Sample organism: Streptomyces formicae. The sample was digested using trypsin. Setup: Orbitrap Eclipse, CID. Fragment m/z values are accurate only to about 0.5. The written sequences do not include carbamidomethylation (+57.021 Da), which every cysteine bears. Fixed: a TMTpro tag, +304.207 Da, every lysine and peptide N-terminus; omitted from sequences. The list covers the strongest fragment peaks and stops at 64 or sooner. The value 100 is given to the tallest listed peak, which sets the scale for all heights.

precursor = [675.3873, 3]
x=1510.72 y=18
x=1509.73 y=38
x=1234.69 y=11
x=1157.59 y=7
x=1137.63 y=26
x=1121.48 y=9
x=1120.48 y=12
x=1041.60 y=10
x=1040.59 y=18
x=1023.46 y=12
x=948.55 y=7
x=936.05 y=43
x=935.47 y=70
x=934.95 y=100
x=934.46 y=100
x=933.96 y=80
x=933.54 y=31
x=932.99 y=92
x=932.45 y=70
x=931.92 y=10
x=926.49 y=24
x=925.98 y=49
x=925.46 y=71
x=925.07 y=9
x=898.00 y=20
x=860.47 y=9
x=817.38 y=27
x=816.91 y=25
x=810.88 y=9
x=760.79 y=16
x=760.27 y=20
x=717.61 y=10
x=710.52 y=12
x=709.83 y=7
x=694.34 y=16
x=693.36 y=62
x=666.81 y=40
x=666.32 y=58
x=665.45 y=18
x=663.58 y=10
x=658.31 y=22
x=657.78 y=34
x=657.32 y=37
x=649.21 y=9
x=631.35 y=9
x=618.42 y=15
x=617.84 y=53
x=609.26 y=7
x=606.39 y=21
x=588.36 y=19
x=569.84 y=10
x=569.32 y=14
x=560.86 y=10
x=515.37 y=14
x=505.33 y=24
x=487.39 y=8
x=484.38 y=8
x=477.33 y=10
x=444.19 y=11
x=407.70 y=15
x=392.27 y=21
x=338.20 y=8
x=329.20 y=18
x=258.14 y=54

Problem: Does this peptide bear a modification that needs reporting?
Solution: No.

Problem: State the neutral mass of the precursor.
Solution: Applying (m/z − 1.00728) × 3 yields 2023.140 Da.

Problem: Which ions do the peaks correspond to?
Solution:
258.14	y4^2
392.27	b1
407.70	y7^2
444.19	y3 or b6^2
477.33	a2
487.39	b2-H2O
505.33	b2
515.37	y4
569.32	y10^2
588.36	b3-H2O
606.39	b3
617.84	y11^2
665.45	a4
666.32	y12^2
693.36	b4
694.34	b4 iso1
709.83	y13^2
760.27	y14^2
817.38	y15^2
925.46	b15^2
1040.59	y9
1041.60	y9 iso1
1137.63	y10
1234.69	y11
1509.73	b12
1510.72	b12 iso1

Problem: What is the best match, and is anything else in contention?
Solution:
1. SITSPPPPEALDALRR (near certain, 99%)

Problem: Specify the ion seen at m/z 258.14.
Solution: The peak at m/z 258.14 is assigned to y4^2, which represents the last 4 residues (ALRR), charge 2+.

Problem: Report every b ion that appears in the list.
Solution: b1, b2, b3, b4, b12 and b15.

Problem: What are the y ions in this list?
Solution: y4, y7, y9, y10, y11, y12, y13, y14 and y15.